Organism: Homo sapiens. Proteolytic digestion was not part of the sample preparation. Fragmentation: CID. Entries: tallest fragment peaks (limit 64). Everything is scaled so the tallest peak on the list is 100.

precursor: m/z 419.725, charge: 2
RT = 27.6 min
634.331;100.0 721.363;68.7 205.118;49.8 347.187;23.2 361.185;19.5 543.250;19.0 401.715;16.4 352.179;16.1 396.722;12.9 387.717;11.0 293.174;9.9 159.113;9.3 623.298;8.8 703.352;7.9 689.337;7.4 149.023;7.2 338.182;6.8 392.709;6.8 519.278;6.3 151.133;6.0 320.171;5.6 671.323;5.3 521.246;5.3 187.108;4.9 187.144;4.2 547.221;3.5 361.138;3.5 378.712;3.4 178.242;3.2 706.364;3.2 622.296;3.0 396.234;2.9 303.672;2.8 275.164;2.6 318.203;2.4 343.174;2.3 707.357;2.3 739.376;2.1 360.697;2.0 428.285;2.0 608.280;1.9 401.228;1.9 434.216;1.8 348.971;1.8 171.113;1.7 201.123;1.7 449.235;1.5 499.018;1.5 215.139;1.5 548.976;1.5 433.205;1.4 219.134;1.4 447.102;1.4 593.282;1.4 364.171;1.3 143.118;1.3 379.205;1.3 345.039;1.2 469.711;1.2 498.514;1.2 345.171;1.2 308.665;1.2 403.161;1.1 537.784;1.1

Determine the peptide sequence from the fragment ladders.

The precursor ion at m/z 419.725 carries charge 2+, so its neutral mass is 837.435 Da.

y ions, from the C-terminus, starting at water plus a proton (19.018):
y2 205.118: +186.100 = a gap (could be S + V, in either order)
y3 318.203: +113.085 = L/I
y 519.278: +201.075 = a gap (could be N + S, in either order)
The last y ion falls 319.16 short of MH+, which corresponds to a gap (could be R + Y, in either order)

b ions, from the N-terminus, starting at a proton (1.007):
b2 320.171: +319.164 = a gap (could be R + Y, in either order)
b 434.216: +114.045 = a mass that would fit N, or G + G
b 521.246: +87.030 = S
b 634.331: +113.085 = L/I
b 721.363: +87.032 = S
The last b ion falls 99.07 short of MH+ minus water, which corresponds to V

Partial sequence: {319.164}{114.045}SLSV. Leu and Ile weigh the same, so both are written L.

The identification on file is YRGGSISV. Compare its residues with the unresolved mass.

319.164 Da is YR, whose residues add up to 319.164.
114.045 Da is GG, whose residues add up to 114.043.
The whole peptide comes to 837.434 Da, against 837.435 measured.

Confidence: 95%
Fragment annotation: 634.331 [b6] | 721.363 [b7] | 205.118 [y2] | 361.185 [b7++] | 352.179 [b7-H2O++] | 703.352 [b7-H2O] | 519.278 [y6] | 320.171 [b2] | 521.246 [b5] | 187.108 [y2-H2O] | 318.203 [y3] | 434.216 [b4] | 201.123 [int. SI] | 308.665 [b6-H2O++]